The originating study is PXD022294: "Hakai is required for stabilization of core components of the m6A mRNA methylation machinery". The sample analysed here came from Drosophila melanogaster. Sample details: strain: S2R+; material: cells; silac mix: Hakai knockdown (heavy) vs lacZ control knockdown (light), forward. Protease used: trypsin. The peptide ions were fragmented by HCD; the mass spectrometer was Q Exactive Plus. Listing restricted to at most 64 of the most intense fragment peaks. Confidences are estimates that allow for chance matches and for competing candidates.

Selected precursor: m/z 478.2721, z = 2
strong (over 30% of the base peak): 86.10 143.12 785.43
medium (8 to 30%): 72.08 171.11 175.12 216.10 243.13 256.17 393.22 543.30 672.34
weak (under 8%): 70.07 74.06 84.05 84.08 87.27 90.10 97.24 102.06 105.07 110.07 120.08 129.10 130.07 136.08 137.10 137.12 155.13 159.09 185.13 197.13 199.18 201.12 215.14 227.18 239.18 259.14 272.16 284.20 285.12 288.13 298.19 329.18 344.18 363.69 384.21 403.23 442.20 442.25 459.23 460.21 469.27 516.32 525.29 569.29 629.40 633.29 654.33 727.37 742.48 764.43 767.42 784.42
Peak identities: 86.10 [Imm-L/I]; 143.12 [a(2)]; 785.43 [y(6)]; 672.34 [y(5)]; 171.11 [b(2)]; 543.30 [y(4)]; 256.17 [y(2)]; 393.22 [y(6)^2]; 243.13 [int(LE)]; 155.13 [y(1)]; 215.14 [int(LE-CO)]; 654.33 [y(5)-H2O]; 442.25 [y(3)]; 199.18 [int(LL-CO)]; 284.20 [b(3)]; 137.12 [y(1)-H2O]; 384.21 [y(6)-H2O^2]; 767.42 [y(6)-H2O]; 344.18 [int(LET)]; 159.09 [Imm-W]; 288.13 [int(TW)]; 469.27 [parent-H2O^2]; 102.06 [Imm-E]; 227.18 [int(LL)]; 74.06 [Imm-T]; 525.29 [y(4)-H2O]; 84.05 [Imm-E-H2O]
Sequence: GLLETWTK(+8.01)
How sure: very strong, 99%
Not ruled out: -
Chemical formula: C38[13C]6H70N8[15N]2O13; Monoisotopic mass: 954.5266 Da; Error: +3.2 ppm; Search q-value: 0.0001; Protein match: Phosphotransferase (Hex-A, Q9W330); Protein's organism: Drosophila melanogaster; Observed mass: 954.530 Da